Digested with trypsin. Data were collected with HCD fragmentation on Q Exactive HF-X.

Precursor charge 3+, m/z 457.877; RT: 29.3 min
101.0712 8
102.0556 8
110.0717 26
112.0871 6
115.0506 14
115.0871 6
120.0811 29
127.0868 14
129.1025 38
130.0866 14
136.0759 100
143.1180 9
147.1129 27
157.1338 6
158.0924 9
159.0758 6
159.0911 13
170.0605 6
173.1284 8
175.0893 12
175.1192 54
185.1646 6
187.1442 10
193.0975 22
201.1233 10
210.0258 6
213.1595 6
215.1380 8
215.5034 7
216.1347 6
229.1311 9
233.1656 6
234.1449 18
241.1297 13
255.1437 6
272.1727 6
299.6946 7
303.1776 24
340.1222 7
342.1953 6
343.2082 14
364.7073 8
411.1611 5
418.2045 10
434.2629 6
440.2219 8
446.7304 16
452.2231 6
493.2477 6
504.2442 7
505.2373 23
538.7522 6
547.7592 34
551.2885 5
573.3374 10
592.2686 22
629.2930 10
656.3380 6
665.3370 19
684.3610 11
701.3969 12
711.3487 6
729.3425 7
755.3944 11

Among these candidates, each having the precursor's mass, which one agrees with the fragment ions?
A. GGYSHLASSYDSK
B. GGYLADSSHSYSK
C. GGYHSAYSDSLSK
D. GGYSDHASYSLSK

Which one? D, GGYSDHASYSLSK. In terms of matched b and y ions, the counts are 7 for A, 5 for B, 6 for C and 10 for D.

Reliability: confident, 99%
Fragment matches: 147.1129: y1; 234.1449: y2; 434.2629: y4; 684.3610: y6; 755.3944: y7; 446.7304: y8(2+); 504.2442: y9(2+); 547.7592: y10(2+); 629.2930: y11(2+); 115.0506: b2; 129.1025: y1-H2O; 130.0866: y1-NH3; 216.1347: y2-H2O; 538.7522: y10-H2O(2+); 411.1611: SDHA internal; 110.0717: imm. H; 136.0759: imm. Y
Likely also present: GSGHIVNISSDAGR, charge 3, m/z 457.23; its peaks: 175.1192: y1; 303.1776: y3; 418.2045: y4; 452.2231: b5; 505.2373: y5; 592.2686: y6; 665.3370: b7